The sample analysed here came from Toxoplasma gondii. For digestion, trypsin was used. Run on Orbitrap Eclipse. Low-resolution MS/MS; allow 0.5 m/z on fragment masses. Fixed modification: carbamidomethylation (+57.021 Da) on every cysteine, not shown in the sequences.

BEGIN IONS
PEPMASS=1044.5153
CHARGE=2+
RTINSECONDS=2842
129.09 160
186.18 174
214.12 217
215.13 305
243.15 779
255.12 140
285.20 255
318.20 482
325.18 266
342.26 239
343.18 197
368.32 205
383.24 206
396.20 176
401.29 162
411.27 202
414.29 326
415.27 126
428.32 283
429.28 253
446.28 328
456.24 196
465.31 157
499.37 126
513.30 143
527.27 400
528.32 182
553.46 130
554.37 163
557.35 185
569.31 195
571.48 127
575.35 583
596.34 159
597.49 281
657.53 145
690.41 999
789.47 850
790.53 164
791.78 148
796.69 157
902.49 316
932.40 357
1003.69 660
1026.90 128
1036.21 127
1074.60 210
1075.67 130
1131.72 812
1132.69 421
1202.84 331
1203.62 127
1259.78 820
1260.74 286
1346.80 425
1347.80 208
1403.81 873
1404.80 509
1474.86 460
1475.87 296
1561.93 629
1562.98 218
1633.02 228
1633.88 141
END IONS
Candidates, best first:
1. IEVNASAGSGAGATIVDEQGNK [99%]
PTMs: none | Chemical formula: C85H142N26O35 | Neutral mass: 2087.016 Da
Assigned peaks:
690.41	y6+
1403.81	y15+
789.47	y7+
1259.78	y13+
1131.72	y11+
243.15	b2+
1003.69	y9+
1561.93	y17+
575.35	y5+
1404.80	y15+ isotope
318.20	y3+
1474.86	y16+
1346.80	y14+
1132.69	y11+ isotope
527.27	b5+
1202.84	y12+
446.28	y4+
902.49	y8+
215.13	a2+
1475.87	y16+ isotope
1260.74	y13+ isotope
428.32	a4+ or y4-H2O+
597.49	b6-NH3+
342.26	b3+
1633.02	y18+
1562.98	y17+ isotope
1074.60	y10+
1347.80	y14+ isotope
456.24	b4+
557.35	y5-H2O+ or y11-H2O++
528.32	b5+ isotope
790.53	y7+ isotope
129.09	y1-H2O+
596.34	b6-H2O+
657.53	a7+
1633.88	y18+ isotope
1075.67	y10+ isotope
499.37	a5+